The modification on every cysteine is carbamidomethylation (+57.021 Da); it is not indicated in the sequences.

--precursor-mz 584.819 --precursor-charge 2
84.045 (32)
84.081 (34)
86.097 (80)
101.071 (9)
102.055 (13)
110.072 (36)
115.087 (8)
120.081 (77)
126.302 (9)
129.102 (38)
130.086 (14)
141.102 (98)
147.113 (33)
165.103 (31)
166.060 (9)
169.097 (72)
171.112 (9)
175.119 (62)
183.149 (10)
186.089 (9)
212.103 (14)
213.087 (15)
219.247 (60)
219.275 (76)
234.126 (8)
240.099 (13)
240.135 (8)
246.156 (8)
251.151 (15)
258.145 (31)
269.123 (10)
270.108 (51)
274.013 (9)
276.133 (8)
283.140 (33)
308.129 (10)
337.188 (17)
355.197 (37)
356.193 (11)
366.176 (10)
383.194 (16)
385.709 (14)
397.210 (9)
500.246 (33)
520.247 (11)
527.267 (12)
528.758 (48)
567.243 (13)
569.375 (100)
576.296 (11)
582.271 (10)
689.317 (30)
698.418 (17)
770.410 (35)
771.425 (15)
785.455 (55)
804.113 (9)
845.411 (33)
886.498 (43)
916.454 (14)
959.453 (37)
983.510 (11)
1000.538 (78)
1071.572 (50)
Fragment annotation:
| m/z | ion |
|---|---|
| 175.119 | y1 |
| 246.156 | y2 |
| 569.375 | y5 |
| 698.418 | y6 |
| 785.455 | y7 |
| 886.498 | y8 |
| 1000.538 | y9 |
| 1071.572 | y10 |
| 169.097 | b2 |
| 283.140 | b3 |
| 983.510 | y9-NH3 |
| 366.176 | b4-H2O |
| 141.102 | a2 |
| 576.296 | precursor-NH3++ |
| 84.045 | imm(E-H2O) |
| 86.097 | imm(L/I) |
| 102.055 | imm(E) |
Interpretation: PANTSEPILAR
Assignment confidence: high, 99%
Formula: C50H85N15O17; Calculated mass: 1167.6248 Da; Share of listed intensity explained: 42%; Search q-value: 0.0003; Source protein: Bent, isoform F (bt, D1YSG0); Residues: 6738-6748; Protein's organism: Drosophila melanogaster; Precursor neutral mass: 1167.623 Da; Termini: one end was not made by the enzyme; Residues the ladder does not order: P7-L9

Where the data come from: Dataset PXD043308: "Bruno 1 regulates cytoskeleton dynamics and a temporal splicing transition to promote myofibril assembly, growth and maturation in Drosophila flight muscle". Origin (species): Drosophila melanogaster. The sample: material: flight muscle. Proteins were subjected to digestion with trypsin. Setup: Q Exactive HF, HCD.